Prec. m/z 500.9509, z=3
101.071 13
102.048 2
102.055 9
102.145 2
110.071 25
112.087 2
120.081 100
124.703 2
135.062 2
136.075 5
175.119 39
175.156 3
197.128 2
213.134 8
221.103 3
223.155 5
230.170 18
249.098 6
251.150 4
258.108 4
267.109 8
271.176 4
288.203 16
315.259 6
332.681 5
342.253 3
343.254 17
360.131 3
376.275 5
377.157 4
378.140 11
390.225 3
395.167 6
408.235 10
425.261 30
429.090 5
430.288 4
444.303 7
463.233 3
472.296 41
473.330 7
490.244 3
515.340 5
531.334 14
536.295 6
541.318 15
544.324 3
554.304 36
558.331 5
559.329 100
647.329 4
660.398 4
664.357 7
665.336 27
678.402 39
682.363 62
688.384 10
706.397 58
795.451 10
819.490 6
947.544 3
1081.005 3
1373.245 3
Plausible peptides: {"[+229.1629]-LESFIQEHLR": "99%"}
Modified residues: a TMT 6/10/11-plex tag on the N-terminus; Formula: C65[13C]4H110N17[15N]O19; Calculated mass: 1499.8299 Da; Bonds covered: 9 of 9; Protein: CD151 antigen (Cd151, Q9QZA6); Residues: 212-221; Order taken from the database: none
Annotated peaks:
immonium Q 101.071
immonium E 102.055
immonium H 110.071
immonium R-NH3 112.087
immonium F 120.081
y1+ 175.119
y3++ 213.134
internal HL-CO 223.155
whole tag 230.170
internal EH-H2O 249.098
internal HL 251.150
internal QE 258.108
internal EH 267.109
y2-NH3+ 271.176
y2+ 288.203
a1+ 315.259
y5-H2O++ 332.681
b1+ 343.254
internal QEH-H2O 377.157
internal QEH 395.167
y3-NH3+ 408.235
y3+ 425.261
a2+ 444.303
b2+ 472.296
a3+ 531.334
y4-H2O+ 536.295
b3-H2O+ 541.318
y4+ 554.304
b3+ 559.329
y5-H2O+ 664.357
y5-NH3+ 665.336
a4+ 678.402
y5+ 682.363
b4-H2O+ 688.384
b4+ 706.397
y6+ 795.451
b6+ 947.544

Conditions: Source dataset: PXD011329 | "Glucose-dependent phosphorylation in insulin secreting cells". Organism of origin: Rattus norvegicus. Recorded for this sample: strain: INS-1E; material: cell lysate; medium: Krebs-Ringer bicarbonate HEPES buffer; multiplexed conditions: high glucose 16.7 mM and low glucose 2.5 mM at 5, 30 and 60 min. Enzyme: trypsin. Mass spectrometer used: LTQ Orbitrap Elite.